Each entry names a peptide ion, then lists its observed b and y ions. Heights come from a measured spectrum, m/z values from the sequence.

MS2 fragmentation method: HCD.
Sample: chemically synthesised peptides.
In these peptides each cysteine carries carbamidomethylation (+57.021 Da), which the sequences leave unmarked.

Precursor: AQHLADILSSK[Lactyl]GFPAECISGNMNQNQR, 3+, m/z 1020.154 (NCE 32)
175.119;452 [y1]
200.103;68 [b2]
303.178;53 [y2]
330.165;43 [y5(2+)]
337.162;175 [b3]
375.201;80 [b7(2+)]
417.220;266 [y3]
475.259;92 [b9(2+)]
545.279;127 [y4]
581.275;25 [y10(2+)]
659.322;178 [y5]
720.878;30 [b13(2+)]
749.394;324 [b7]
769.404;46 [b14(2+)]
790.362;169 [y6]
862.478;128 [b8]
869.444;124 [b16(2+)]
904.405;167 [y7]
911.902;12 [y16(2+)]
949.459;6 [b17(2+)]
961.427;365 [y8]
1006.001;11 [b18(2+)]
1011.960;46 [y17(2+)]
1036.542;44 [b10]
1048.459;421 [y9]
1049.517;999 [b19(2+)]
1135.050;68 [b21(2+)]
1155.534;54 [y20(2+)]
1161.543;193 [y10]
1200.570;34 [b22(2+)]
1212.076;63 [y21(2+)]
1236.658;64 [b11]
1293.680;224 [b12]
1361.650;43 [y24(2+)]
1440.748;302 [b13]

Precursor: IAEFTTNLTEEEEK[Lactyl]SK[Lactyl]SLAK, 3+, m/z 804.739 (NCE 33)
147.113;315 [y1]
185.128;388 [b2]
218.150;392 [y2]
314.171;229 [b3]
331.234;162 [y3]
418.266;618 [y4]
453.269;72 [y7(2+)]
461.239;52 [b4]
562.287;60 [b5]
618.382;398 [y5]
663.335;30 [b6]
705.414;999 [y6]
777.378;201 [b7]
890.462;121 [b8]
905.530;544 [y7]
991.509;42 [b9]
1034.573;365 [y8]
1163.615;303 [y9]
1249.595;38 [b11]
1292.658;260 [y10]
1421.701;184 [y11]
1522.748;133 [y12]
1635.832;29 [y13]

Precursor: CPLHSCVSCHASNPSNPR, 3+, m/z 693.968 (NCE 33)
175.119;211 [y1]
272.172;172 [y2]
371.175;740 [b3]
490.239;293 [y9(2+)]
570.299;714 [y5]
619.747;187 [b10(2+)]
655.265;257 [b11(2+)]
684.342;386 [y6]
771.374;999 [y7]
786.836;256 [y14(2+)]
842.411;819 [y8]
855.365;637 [y15(2+)]
960.434;160 [y17(2+)]
979.470;237 [y9]
1101.427;203 [b9]

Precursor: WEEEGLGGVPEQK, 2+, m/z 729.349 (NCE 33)
147.113;100 [y1]
275.171;132 [y2]
316.129;155 [b2]
404.214;32 [y3]
445.172;54 [b3]
501.267;999 [y4]
600.335;53 [y5]
657.357;48 [y6]
714.378;333 [y7]
827.462;70 [y8]
884.484;177 [y9]
1013.526;99 [y10]
1142.569;208 [y11]
1271.611;79 [y12]

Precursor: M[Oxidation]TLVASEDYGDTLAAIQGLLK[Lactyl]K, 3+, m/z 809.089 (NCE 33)
147.113;504 [y1]
249.090;732 [b2]
347.229;780 [y2]
362.174;521 [b3]
379.742;61 [y6(2+)]
460.313;517 [y3]
461.243;429 [b4]
532.280;988 [b5]
573.397;120 [y4]
619.312;70 [b6]
630.419;999 [y5]
748.355;70 [b7]
758.477;579 [y6]
863.382;395 [b8]
871.561;681 [y7]
942.598;847 [y8]
1013.635;977 [y9]
1026.445;125 [b9]
1126.719;186 [y10]
1198.493;143 [b11]
1227.767;83 [y11]
1299.541;213 [b12]

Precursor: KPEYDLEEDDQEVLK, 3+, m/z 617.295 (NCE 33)
147.113;922 [y1]
226.155;109 [b2]
260.197;450 [y2]
355.198;131 [b3]
359.265;225 [y3]
488.308;156 [y4]
518.261;118 [b4]
616.366;164 [y5]
633.288;930 [b5]
731.393;272 [y6]
746.372;999 [b6]
846.420;502 [y7]
875.415;497 [b7]
975.463;497 [y8]

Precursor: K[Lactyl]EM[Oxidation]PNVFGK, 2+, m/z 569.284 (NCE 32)
147.113;999 [y1]
204.134;748 [y2]
330.166;651 [b2]
344.652;66 [b5(2+)]
351.203;534 [y3]
450.271;114 [y4]
469.226;7 [y8(2+)]
477.201;396 [b3]
574.254;73 [b4]
661.367;623 [y6]
688.297;101 [b5]
787.365;176 [b6]
808.402;272 [y7]
934.434;13 [b7]
937.445;126 [y8]

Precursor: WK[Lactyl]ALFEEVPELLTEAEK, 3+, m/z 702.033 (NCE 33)
147.113;79 [y1]
276.155;51 [y2]
347.193;120 [y3]
359.700;5 [b5(2+)]
387.203;192 [b2]
424.221;16 [b6(2+)]
458.240;290 [b3]
476.235;104 [y4]
515.277;586 [y9(2+)]
538.277;6 [b8(2+)]
564.811;7 [y10(2+)]
571.324;208 [b4]
577.283;318 [y5]
690.367;283 [y6]
718.392;153 [b5]
764.408;5 [b12(2+)]
803.451;463 [y7]
847.435;197 [b6]
932.494;308 [y8]
976.477;200 [b7]
1029.546;999 [y9]
1075.546;54 [b8]
1128.615;17 [y10]
1301.641;9 [b10]

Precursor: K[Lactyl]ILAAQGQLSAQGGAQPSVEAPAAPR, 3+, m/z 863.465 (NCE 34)
175.119;146 [y1]
272.172;100 [y2]
314.207;121 [b2]
427.292;103 [b3]
497.769;70 [y10(2+)]
498.329;70 [b4]
511.299;222 [y5]
569.366;75 [b5]
582.336;176 [y6]
697.424;72 [b6]
711.378;155 [y7]
754.446;32 [b7]
810.447;81 [y8]
882.504;80 [b8]
897.479;153 [y9]
994.532;999 [y10]
1122.590;110 [y11]
1123.592;28 [b23(2+)]
1193.627;32 [y12]
1194.635;22 [y25(2+)]
1250.649;48 [y13]
1307.670;135 [y14]

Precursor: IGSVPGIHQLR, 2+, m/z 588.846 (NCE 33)
171.113;127 [b2]
175.119;163 [y1]
258.145;252 [b3]
288.203;53 [y2]
362.217;26 [y6(2+)]
410.743;508 [y7(2+)]
416.262;34 [y3]
553.320;113 [y4]
723.426;106 [y6]
820.479;999 [y7]
919.547;20 [y8]
1006.579;35 [y9]
1063.601;76 [y10]

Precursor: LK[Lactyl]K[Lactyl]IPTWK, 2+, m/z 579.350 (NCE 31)
147.113;603 [y1]
266.150;17 [y4(2+)]
314.207;687 [b2]
333.192;321 [y2]
362.734;10 [b5(2+)]
422.750;26 [y6(2+)]
434.240;91 [y3]
514.324;540 [b3]
522.808;330 [y7(2+)]
531.293;999 [y4]
644.377;268 [y5]
825.508;8 [b6]
844.493;570 [y6]
1044.609;317 [y7]

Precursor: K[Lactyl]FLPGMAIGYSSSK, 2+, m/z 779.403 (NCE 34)
147.113;86 [y1]
234.145;33 [y2]
321.177;36 [y3]
348.192;520 [b2]
408.209;58 [y4]
461.276;473 [b3]
549.268;115 [y11(2+)]
571.272;69 [y5]
628.294;252 [y6]
741.378;126 [y7]
812.415;119 [y8]
943.455;67 [y9]
1000.477;129 [y10]
1097.530;999 [y11]
1210.614;158 [y12]
1357.682;18 [y13]

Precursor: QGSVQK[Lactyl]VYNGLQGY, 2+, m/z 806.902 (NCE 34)
182.081;999 [y1]
186.087;467 [b2]
239.103;433 [y2]
273.119;185 [b3]
367.161;554 [y3]
372.188;390 [b4]
400.219;96 [b7(2+)]
480.245;60 [y4]
481.751;57 [b8(2+)]
500.246;319 [b5]
537.267;124 [y5]
567.283;237 [b10(2+)]
651.310;44 [y6]
700.362;368 [b6]
742.873;35 [y13(2+)]
799.431;618 [b7]
814.373;110 [y7]
962.494;102 [b8]
1076.537;60 [b9]
1113.557;46 [y9]
1133.559;314 [b10]
1246.643;81 [b11]

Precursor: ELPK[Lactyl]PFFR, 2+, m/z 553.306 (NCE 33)
175.119;151 [y1]
243.134;48 [b2]
283.658;12 [y4(2+)]
322.187;28 [y2]
383.716;30 [y5(2+)]
432.242;568 [y6(2+)]
469.256;16 [y3]
566.309;999 [y4]
766.425;150 [y5]
863.477;752 [y6]